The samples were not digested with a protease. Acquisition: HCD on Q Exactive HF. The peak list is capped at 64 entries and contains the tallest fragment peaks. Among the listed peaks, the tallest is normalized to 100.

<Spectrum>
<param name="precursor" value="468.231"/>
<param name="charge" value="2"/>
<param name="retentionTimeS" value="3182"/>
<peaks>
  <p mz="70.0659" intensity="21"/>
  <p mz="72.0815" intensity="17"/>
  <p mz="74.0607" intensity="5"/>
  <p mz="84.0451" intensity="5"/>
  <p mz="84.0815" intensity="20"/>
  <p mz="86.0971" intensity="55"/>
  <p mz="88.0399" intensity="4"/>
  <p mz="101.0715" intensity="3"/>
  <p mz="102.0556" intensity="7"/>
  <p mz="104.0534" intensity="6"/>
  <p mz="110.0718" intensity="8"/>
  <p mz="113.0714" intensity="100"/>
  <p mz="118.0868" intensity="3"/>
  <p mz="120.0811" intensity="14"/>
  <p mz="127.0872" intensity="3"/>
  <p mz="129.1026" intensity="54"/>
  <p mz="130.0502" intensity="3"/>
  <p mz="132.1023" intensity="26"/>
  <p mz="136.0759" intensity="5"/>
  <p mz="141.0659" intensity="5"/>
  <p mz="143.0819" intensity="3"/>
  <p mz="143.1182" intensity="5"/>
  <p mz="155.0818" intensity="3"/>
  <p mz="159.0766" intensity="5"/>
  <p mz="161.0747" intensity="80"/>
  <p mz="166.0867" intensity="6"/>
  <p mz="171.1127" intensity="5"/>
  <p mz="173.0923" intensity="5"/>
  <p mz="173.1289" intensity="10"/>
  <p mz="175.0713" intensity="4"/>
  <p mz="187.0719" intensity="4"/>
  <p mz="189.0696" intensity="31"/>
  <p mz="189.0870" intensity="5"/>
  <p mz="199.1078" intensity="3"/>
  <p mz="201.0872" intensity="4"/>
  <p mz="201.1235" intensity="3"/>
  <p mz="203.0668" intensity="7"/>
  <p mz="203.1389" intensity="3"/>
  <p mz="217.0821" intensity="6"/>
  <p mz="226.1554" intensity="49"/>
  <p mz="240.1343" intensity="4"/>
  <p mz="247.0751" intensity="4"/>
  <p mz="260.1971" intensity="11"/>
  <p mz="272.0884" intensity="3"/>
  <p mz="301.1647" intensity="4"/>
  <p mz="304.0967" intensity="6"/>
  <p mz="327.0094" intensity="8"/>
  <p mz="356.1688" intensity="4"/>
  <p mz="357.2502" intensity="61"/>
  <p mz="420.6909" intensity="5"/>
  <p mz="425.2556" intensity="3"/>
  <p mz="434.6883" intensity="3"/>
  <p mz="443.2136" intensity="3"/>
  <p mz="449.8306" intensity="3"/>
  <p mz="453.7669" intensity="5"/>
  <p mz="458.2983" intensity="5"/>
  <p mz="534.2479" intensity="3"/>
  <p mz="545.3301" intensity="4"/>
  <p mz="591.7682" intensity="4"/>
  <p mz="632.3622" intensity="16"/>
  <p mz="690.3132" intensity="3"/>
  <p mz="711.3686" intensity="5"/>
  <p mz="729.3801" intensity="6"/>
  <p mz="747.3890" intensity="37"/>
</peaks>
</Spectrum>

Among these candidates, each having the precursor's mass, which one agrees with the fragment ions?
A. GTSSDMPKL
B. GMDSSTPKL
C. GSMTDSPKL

B, namely GMDSSTPKL. Ion matches (b and y): 4 for A, 9 for B and 3 for C.

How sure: very strong
Interpreted peaks: 70.0659 [imm. P], 74.0607 [imm. T], 84.0815 [imm. K-NH3], 86.0971 [imm. L/I], 88.0399 [imm. D], 104.0534 [imm. M], 132.1023 [y1+], 161.0747 [a2+], 171.1127 [int. TP-CO], 175.0713 [int. SS], 189.0696 [b2+], 189.0870 [int. ST], 199.1078 [int. TP], 203.0668 [int. DS], 226.1554 [int. PK], 247.0751 [int. MD], 260.1971 [y2+], 304.0967 [b3+], 357.2502 [y3+], 458.2983 [y4+], 545.3301 [y5+], 632.3622 [y6+], 729.3801 [y7-H2O+], 747.3890 [y7+]